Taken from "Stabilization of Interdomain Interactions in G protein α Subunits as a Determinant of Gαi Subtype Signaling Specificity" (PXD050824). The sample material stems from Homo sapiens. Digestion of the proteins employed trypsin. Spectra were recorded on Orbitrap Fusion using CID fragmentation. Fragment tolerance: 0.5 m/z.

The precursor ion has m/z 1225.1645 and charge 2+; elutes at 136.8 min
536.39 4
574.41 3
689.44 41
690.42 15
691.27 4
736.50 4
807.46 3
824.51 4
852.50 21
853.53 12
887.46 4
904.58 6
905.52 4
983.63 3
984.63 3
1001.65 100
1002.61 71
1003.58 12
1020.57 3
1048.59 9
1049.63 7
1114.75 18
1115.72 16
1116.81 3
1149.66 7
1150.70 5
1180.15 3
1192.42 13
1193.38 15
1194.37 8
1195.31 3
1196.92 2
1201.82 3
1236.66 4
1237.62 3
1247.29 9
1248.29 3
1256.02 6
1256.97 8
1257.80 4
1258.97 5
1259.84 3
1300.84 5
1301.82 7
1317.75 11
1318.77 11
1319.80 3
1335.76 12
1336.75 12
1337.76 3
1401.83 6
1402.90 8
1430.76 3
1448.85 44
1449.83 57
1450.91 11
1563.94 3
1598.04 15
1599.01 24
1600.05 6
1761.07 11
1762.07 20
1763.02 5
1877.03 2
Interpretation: (tmt)-AC(cam)LDYPVTSVLPPASLC(cam)K(tmt)
Est. probability: 0.99
Modified residues: a TMT 6/10/11-plex tag on the N-terminus, carbamidomethylation on C2, carbamidomethylation on C17 and a TMT 6/10/11-plex tag on K18 | Precursor error: -0.7 ppm | Matched intensity: 65% | Measured neutral mass: 2448.314 Da | Residues the ladder does not order: A1-L3, P6-V7, S15-L16, C17-K18
Explained peaks:
1001.65,y7
1002.61,y7 iso1
1448.85,b11
689.44,b4
852.50,b5
1114.75,y8
1115.72,y8 iso1
1598.04,y13
690.42,b4 iso1
853.53,b5 iso1
1336.75,b10 iso1
1335.76,b10
1318.77,b10-NH3
1317.75,b10-H2O
1761.07,y14
1048.59,b7
1049.63,b7 iso1
1149.66,b8
904.58,y6
1401.83,y11
1300.84,y10
1150.70,b8 iso1
736.50,y4
824.51,a5
1236.66,b9
536.39,y2
983.63,y7-H2O
807.46,y5
1237.62,b9 iso1
1319.80,b10-NH3 iso1
574.41,b3
1020.57,a7
1430.76,b11-H2O